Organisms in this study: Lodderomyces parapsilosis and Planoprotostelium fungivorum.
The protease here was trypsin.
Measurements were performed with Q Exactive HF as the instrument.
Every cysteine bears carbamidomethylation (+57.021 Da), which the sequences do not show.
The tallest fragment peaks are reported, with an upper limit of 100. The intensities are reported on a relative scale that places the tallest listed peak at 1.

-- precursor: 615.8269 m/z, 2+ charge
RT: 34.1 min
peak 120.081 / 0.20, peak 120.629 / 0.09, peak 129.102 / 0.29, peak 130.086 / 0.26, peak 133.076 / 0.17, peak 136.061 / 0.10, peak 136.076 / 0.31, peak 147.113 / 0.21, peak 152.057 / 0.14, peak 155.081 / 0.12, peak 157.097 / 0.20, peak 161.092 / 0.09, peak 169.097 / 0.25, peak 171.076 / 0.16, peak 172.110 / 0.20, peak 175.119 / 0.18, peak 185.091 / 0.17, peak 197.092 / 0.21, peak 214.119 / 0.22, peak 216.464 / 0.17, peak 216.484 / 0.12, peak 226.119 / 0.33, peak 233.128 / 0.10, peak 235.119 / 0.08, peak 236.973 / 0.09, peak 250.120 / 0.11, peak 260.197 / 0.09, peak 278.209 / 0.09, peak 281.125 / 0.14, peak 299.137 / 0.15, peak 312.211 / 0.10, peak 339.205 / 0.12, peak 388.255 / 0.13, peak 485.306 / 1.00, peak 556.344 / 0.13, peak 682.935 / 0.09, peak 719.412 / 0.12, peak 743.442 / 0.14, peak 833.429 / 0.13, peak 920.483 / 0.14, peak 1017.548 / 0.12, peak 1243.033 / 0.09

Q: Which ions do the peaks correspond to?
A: 485.306 y5, 226.119 APG internal, 136.076 imm Y, 129.102 y1-H2O, 130.086 y1-NH3, 169.097 AP internal, 214.119 b2, 197.092 b2-NH3, 147.113 y1, 157.097 PS-CO internal, 185.091 PS internal, 299.137 NPS internal, 281.125 NPS-H2O internal, 920.483 y9, 556.344 y6, 388.255 y4, 339.205 PGAL internal, 719.412 y7, 155.081 PG internal, 260.197 y2

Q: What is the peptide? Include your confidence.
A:
  VNPSNYAPGALK: 0.99

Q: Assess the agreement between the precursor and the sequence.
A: Calc. m/z 615.8275, error -1.0 ppm.